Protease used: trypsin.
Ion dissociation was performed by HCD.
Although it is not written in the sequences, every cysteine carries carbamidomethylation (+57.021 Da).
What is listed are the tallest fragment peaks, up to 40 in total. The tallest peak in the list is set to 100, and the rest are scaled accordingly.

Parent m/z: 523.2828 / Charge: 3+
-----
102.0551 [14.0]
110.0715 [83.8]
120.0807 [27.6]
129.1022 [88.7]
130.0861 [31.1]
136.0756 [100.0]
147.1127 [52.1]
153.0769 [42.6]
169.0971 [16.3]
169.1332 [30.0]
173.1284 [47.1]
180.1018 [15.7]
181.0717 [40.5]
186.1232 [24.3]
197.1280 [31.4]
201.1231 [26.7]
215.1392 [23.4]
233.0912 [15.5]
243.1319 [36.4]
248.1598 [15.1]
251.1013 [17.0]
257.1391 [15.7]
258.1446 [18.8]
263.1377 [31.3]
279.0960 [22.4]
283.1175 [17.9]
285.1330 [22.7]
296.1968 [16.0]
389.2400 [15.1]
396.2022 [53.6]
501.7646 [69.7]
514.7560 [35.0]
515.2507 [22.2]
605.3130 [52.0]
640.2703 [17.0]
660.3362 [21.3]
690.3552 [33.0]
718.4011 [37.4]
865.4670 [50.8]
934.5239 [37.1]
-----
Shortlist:
1. YDLGGKPLLYAETK (0.90)
Mods: none | Molecular formula: C73H114N16O22 | Monoisotopic mass: 1566.8294 Da | Precursor mass error: -1.8 ppm | Explained intensity: 29% | Backbone bonds with an ion: 4 of 13 | Residues whose order the peaks leave open: Y1-D2, L3-K6, P7-E12
Interpreted peaks: {"102.0551": "immonium E", "129.1022": "y(1)-H2O", "130.0861": "y(1)-NH3", "136.0756": "immonium Y", "147.1127": "y(1)", "180.1018": "y(3)-H2O++", "248.1598": "y(2)", "251.1013": "a(2)", "279.0960": "b(2)", "934.5239": "y(8)"}